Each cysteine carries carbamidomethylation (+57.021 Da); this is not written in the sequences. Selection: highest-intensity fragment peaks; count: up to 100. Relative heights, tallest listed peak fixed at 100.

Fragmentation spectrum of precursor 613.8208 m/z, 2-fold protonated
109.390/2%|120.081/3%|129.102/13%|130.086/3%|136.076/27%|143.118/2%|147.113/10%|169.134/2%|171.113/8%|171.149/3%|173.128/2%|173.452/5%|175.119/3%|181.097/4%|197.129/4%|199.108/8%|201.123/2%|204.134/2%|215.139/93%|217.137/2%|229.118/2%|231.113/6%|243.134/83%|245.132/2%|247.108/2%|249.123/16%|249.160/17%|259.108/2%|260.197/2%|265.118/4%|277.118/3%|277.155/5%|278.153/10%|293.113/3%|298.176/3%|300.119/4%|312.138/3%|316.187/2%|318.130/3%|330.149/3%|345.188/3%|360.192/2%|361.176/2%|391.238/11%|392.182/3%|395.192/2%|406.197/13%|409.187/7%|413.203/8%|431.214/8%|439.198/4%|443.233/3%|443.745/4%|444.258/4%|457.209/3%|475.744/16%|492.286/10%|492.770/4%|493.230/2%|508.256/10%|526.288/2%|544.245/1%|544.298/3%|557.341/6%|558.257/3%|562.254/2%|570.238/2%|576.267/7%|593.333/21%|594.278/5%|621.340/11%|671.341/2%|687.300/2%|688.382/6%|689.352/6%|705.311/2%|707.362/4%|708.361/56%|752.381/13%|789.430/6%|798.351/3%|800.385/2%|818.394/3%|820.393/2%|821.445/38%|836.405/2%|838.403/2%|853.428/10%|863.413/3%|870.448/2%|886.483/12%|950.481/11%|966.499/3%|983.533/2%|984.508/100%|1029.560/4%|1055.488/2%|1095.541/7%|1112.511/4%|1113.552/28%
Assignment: IEYIDTTLMK
Assignment confidence: 99%
Modified residues: none
Calculated monoisotopic mass: 1225.6264 Da
Mass error: +0.5 ppm
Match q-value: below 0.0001
Organism: Sulfurospirillum multivorans
Neutral mass: 1225.627 Da
Interpreted peaks:
129.102 → y1-H2O
130.086 → y1-NH3
136.076 → Imm-Y
147.113 → y1
201.123 → ID-CO internal
215.139 → a2
217.137 → LM-CO internal
229.118 → ID internal
243.134 → b2
245.132 → LM internal
249.160 → YI-CO internal
265.118 → EY-CO internal
277.155 → YI internal
278.153 → y2
293.113 → EY internal
298.176 → TTL-H2O internal
300.119 → DTT-H2O internal
316.187 → TTL internal
318.130 → DTT internal
391.238 → y3
392.182 → YID internal
406.197 → b3
431.214 → IDTT internal
492.286 → y4
493.230 → YIDT internal
593.333 → y5
708.361 → y6
818.394 → b7-H2O
821.445 → y7
836.405 → b7
966.499 → y8-H2O
984.508 → y8
1095.541 → y9-H2O
1113.552 → y9

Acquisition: Organisms in this study: Sulfurospirillum multivorans and Sulfurospirillum cavolei NBRC 109482. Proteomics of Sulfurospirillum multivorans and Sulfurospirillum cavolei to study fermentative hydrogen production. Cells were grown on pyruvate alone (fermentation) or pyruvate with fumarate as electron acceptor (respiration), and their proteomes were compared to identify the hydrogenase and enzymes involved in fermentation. The sample: material: cells; extract: crude extract, short SDS gel cleanup. Cleavage enzyme: trypsin. Measured on Orbitrap Fusion (HCD).